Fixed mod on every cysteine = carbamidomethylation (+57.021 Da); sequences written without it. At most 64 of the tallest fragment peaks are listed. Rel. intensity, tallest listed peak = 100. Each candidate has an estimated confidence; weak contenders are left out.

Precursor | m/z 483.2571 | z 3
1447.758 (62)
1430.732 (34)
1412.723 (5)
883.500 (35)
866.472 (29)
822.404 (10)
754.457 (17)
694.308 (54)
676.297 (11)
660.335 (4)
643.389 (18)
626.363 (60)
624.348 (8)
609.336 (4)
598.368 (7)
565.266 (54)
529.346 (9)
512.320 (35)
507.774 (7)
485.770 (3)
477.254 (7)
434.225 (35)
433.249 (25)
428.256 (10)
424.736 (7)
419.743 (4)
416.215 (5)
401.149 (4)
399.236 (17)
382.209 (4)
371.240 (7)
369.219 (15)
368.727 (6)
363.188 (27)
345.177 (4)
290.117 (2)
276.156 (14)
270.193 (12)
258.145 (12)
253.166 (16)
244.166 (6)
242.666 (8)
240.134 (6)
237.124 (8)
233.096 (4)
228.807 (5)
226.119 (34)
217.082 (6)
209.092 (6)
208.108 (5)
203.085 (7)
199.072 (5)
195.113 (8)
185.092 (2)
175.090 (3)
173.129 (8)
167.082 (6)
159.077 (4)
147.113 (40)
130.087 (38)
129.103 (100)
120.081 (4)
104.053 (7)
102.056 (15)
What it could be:
1. LRELNKEMASEK: 99%
Precursor error: -0.4 ppm
Share of listed intensity explained: 79%
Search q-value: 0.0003
Source protein: Ribosome-binding protein 1 (Rrbp1, Q99PL5)
Position in protein: 926-937
Protein's organism: Mus musculus
Precursor neutral mass: 1446.749 Da
Order taken from the database: L1-R2
Assignments:
m/z 102.056: immonium E
m/z 104.053: immonium M
m/z 129.103: y1-H2O
m/z 130.087: y1-NH3
m/z 147.113: y1
m/z 159.077: internal AS
m/z 175.090: internal MA-CO
m/z 199.072: internal SE-H2O
m/z 203.085: internal MA
m/z 217.082: internal SE
m/z 253.166: b2-NH3
m/z 258.145: y2-H2O
m/z 270.193: b2
m/z 276.156: y2
m/z 290.117: internal MAS
m/z 345.177: y3-H2O
m/z 363.188: y3
m/z 368.727: b6-H2O²⁺
m/z 369.219: b6-NH3²⁺
m/z 371.240: a3
m/z 382.209: b3-NH3
m/z 399.236: b3
m/z 416.215: y4-H2O
m/z 433.249: b7-H2O²⁺
m/z 434.225: y4
m/z 477.254: prec-H2O³⁺
m/z 507.774: b8²⁺
m/z 512.320: b4
m/z 565.266: y5
m/z 598.368: a5
m/z 609.336: b5-NH3
m/z 626.363: b5
m/z 676.297: y6-H2O
m/z 694.308: y6
m/z 754.457: b6
m/z 822.404: y7
m/z 866.472: b7-NH3
m/z 883.500: b7
m/z 1447.758: prec

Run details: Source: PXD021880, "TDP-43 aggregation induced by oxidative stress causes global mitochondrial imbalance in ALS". Taxonomy: Mus musculus. Digestion: trypsin. Measurements were performed with Q Exactive HF as the instrument. Peaks come from MaxQuant's processed lists, in which most multiply charged fragments are given as 1+.